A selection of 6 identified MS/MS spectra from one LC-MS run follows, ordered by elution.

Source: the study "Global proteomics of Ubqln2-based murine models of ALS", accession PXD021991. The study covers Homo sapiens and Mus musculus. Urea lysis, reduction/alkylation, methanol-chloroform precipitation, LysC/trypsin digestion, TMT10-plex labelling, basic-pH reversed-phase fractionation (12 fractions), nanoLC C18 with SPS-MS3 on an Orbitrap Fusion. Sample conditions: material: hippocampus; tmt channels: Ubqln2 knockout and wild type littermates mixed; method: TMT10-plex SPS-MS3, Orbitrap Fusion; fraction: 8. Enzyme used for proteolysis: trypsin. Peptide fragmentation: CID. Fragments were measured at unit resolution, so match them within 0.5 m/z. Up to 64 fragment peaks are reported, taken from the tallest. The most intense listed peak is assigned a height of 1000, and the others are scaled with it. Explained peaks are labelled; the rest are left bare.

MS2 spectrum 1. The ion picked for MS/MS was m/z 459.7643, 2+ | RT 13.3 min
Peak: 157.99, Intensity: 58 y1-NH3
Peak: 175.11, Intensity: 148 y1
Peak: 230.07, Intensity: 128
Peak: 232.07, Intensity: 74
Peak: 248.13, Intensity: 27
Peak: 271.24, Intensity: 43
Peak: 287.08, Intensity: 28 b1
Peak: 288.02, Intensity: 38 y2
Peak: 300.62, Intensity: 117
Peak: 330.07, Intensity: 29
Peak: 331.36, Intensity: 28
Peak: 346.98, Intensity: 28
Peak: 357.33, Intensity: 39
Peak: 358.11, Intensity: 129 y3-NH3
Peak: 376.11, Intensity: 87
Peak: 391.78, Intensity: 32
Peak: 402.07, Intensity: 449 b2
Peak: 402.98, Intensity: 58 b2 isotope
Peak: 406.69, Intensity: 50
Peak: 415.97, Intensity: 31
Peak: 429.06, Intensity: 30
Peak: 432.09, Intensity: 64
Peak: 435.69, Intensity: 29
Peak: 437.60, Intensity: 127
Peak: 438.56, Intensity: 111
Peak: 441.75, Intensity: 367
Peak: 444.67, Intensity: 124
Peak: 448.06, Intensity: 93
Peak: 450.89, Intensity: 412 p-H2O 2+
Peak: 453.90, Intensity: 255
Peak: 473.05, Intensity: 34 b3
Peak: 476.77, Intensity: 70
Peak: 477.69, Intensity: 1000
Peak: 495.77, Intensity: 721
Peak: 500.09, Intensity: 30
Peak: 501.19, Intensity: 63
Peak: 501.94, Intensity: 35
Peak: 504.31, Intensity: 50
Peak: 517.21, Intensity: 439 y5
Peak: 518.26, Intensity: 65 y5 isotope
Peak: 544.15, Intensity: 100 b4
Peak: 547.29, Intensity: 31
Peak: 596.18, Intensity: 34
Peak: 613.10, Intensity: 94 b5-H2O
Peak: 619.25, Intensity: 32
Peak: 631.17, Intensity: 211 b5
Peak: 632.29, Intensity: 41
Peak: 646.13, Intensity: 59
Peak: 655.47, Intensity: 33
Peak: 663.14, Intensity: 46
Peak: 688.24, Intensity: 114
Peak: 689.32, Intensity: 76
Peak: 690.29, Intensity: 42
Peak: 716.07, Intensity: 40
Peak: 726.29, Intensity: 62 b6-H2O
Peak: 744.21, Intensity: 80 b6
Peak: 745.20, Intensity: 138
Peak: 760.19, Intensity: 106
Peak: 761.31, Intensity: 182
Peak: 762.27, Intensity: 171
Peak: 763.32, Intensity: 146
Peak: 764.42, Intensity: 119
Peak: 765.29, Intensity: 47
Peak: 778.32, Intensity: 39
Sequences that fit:
* [TMT6plex]-GDAASLR (highly likely)
Monoisotopic mass: 917.5133 Da | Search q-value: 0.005 | Observed mass: 917.514 Da

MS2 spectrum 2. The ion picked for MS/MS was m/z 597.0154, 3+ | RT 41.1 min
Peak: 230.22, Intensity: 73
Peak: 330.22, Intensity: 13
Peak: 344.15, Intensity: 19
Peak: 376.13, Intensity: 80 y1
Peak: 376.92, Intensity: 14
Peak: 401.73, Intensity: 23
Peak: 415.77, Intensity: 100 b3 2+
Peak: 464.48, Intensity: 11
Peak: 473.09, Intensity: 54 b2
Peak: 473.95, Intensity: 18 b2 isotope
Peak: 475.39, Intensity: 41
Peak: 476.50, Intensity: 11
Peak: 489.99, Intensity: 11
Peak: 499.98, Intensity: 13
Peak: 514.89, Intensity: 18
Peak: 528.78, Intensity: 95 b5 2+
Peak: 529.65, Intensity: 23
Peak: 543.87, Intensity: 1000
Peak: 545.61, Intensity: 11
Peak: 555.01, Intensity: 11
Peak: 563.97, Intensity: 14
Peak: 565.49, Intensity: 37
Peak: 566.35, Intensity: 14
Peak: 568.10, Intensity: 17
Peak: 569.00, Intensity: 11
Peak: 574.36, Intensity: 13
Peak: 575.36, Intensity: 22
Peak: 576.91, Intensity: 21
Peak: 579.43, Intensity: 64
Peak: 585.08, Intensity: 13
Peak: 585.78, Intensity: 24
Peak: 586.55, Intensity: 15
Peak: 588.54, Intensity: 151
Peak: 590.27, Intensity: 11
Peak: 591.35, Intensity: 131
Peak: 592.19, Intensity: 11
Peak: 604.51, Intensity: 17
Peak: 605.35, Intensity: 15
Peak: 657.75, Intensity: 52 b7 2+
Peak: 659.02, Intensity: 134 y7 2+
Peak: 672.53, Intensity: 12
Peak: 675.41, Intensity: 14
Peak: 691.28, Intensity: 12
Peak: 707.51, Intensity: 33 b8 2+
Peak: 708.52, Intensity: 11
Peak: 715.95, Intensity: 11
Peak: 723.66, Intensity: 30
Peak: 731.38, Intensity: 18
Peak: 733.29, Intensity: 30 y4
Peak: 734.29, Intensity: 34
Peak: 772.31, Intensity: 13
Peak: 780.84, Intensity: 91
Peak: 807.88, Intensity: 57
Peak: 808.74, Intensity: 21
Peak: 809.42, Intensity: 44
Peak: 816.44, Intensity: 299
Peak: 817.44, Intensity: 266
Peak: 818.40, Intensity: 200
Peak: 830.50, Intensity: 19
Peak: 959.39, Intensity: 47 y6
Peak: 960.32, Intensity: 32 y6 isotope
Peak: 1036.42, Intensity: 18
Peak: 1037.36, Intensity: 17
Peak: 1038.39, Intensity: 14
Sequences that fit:
* [TMT6plex]-NEK[TMT6plex]PEEEVK[TMT6plex] (almost certain)
Monoisotopic mass: 1788.0238 Da | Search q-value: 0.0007 | Observed mass: 1788.024 Da

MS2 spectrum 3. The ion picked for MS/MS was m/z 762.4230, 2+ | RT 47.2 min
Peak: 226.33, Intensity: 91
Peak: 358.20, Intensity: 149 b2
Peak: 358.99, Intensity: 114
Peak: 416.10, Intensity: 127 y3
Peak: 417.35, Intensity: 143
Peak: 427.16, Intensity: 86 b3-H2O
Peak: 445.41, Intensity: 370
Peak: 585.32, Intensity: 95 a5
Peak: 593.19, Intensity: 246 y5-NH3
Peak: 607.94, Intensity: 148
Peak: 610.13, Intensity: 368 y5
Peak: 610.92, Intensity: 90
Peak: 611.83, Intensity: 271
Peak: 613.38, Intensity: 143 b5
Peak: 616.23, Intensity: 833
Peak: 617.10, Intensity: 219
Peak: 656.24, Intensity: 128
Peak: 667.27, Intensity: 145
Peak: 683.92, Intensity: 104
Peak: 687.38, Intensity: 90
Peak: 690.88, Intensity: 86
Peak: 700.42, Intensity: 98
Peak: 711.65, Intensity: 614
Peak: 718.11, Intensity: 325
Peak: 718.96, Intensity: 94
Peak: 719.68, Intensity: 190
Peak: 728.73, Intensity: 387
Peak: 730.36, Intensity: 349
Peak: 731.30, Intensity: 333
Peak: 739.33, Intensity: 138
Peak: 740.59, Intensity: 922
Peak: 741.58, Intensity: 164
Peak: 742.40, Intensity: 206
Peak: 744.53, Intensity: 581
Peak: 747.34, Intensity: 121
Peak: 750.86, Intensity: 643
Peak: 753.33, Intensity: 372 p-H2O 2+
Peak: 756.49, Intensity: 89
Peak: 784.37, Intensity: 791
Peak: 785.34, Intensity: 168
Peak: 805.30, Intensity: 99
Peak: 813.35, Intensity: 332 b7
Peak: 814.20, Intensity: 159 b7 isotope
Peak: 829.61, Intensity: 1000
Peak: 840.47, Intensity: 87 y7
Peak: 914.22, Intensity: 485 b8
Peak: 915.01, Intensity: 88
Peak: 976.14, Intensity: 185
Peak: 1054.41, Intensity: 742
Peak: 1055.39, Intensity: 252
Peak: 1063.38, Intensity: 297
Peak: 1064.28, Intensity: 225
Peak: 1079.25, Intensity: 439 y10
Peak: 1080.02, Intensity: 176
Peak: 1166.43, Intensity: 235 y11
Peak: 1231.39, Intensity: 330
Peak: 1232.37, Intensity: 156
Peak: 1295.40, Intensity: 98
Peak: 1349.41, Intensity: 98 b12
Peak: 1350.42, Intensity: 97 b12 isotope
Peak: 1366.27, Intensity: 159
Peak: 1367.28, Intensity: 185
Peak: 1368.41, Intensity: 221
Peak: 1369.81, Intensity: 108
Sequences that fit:
* [TMT6plex]-GASPAAETPPLQR (almost certain)
Monoisotopic mass: 1522.8306 Da | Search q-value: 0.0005 | Observed mass: 1522.831 Da

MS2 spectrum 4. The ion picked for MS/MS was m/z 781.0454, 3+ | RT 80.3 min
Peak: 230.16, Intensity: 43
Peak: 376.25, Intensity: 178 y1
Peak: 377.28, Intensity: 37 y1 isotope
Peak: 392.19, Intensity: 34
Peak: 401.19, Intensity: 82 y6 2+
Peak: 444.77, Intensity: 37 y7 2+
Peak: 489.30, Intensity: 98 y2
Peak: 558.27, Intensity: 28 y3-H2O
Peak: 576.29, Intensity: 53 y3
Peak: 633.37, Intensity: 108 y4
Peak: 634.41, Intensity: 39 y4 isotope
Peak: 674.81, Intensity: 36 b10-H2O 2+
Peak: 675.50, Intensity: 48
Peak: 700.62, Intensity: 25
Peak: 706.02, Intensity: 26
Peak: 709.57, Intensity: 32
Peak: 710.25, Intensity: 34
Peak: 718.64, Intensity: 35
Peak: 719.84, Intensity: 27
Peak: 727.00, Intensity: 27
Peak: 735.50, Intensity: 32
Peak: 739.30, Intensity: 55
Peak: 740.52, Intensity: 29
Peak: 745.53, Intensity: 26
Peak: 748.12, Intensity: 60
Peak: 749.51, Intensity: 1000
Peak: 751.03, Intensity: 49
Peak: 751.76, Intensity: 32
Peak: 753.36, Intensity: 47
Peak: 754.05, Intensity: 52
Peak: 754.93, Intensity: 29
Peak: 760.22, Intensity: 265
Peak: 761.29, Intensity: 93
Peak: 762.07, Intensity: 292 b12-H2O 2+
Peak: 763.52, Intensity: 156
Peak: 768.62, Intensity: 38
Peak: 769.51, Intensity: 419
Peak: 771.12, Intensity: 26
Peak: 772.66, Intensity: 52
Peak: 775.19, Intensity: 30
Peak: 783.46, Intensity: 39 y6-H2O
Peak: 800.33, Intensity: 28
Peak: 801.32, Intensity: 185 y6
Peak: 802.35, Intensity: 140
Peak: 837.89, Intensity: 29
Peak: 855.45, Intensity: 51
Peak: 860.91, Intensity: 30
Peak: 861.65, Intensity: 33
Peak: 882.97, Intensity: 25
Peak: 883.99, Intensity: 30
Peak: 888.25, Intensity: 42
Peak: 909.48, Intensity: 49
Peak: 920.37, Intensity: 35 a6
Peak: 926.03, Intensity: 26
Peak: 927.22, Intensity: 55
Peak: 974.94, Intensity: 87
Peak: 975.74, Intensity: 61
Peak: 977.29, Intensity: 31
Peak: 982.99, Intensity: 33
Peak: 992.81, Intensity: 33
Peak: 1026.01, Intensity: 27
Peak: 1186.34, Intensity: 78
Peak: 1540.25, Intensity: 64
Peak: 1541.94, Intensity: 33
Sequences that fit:
* [TMT6plex]-NDSWESEDSSSSPAGSLK[TMT6plex] (highly likely)
Monoisotopic mass: 2340.1123 Da | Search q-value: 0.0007 | Observed mass: 2340.114 Da

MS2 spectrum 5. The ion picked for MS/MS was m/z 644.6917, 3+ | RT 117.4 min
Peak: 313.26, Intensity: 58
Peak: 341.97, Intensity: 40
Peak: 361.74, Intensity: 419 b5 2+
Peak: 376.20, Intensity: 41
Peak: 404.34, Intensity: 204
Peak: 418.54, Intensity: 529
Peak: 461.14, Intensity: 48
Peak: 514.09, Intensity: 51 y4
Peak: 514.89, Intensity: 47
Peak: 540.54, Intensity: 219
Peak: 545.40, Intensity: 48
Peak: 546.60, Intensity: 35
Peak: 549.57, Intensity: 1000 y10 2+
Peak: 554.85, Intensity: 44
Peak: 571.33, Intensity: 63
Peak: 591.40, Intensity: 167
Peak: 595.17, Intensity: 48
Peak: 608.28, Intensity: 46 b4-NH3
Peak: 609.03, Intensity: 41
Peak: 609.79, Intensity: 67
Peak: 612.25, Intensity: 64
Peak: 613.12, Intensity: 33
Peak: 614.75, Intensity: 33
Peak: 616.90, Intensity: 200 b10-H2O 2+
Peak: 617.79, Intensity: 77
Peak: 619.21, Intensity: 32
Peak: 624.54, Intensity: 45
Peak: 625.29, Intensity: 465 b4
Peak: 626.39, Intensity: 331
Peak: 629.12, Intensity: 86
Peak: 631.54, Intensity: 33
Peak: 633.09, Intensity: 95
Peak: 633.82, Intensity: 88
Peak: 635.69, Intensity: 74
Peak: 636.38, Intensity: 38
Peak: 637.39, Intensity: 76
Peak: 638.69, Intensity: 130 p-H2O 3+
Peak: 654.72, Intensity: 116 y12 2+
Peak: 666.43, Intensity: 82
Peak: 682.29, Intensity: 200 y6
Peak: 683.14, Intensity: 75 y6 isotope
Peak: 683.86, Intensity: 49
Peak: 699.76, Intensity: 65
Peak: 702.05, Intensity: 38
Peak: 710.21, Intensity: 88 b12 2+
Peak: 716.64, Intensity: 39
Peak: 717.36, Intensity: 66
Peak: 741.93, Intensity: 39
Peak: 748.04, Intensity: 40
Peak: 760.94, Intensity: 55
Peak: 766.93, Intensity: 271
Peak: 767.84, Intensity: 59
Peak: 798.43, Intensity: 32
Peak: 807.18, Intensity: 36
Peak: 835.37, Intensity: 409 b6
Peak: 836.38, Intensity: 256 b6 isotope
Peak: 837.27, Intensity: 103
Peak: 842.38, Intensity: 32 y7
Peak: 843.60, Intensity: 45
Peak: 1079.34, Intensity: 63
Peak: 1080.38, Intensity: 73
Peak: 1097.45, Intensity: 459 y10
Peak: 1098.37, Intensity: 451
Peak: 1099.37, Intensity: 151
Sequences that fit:
* [TMT6plex]-GPLQPLPGTC[Carbamidomethyl]PAPEIR (highly likely)
Monoisotopic mass: 1931.0502 Da | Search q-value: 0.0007 | Observed mass: 1931.053 Da

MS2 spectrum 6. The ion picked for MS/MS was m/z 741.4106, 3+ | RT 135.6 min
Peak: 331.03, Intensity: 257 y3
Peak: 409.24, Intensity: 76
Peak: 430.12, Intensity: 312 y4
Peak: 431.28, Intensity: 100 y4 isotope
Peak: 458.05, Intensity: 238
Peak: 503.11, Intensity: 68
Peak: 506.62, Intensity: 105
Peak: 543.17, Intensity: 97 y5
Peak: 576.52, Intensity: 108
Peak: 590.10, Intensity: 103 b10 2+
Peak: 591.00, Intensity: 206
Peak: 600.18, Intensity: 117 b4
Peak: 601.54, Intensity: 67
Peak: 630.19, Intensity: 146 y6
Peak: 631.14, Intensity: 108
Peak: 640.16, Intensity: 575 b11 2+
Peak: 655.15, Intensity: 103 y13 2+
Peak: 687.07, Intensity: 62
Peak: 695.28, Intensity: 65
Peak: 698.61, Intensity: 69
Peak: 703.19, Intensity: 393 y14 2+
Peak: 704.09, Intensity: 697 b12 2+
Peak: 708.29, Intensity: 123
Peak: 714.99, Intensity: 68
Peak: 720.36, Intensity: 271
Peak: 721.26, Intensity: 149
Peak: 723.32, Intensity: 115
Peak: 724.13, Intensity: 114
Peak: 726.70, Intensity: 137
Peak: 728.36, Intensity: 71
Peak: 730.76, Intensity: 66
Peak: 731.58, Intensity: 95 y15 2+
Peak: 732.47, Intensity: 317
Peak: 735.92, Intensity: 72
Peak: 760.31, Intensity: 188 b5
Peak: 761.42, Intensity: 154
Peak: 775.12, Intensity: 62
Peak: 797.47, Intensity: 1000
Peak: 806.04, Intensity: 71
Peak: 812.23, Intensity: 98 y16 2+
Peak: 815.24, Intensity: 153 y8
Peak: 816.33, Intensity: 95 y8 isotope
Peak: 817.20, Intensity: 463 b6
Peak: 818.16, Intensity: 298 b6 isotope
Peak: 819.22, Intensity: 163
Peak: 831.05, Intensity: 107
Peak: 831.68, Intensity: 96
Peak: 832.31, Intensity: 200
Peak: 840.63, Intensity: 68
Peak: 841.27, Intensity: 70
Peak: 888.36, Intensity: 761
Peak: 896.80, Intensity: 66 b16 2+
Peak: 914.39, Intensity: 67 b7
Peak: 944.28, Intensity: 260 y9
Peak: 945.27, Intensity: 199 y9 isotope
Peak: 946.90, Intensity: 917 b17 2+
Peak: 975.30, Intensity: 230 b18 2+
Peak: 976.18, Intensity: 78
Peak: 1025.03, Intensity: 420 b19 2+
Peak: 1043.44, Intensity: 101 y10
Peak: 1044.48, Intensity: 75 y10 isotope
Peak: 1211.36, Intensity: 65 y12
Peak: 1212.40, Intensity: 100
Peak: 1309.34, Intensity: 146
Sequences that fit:
* [TMT6plex]-GTVLC[Carbamidomethyl]GPPPAVENASLVGVR (almost certain)
Monoisotopic mass: 2221.2092 Da | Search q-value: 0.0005 | Observed mass: 2221.210 Da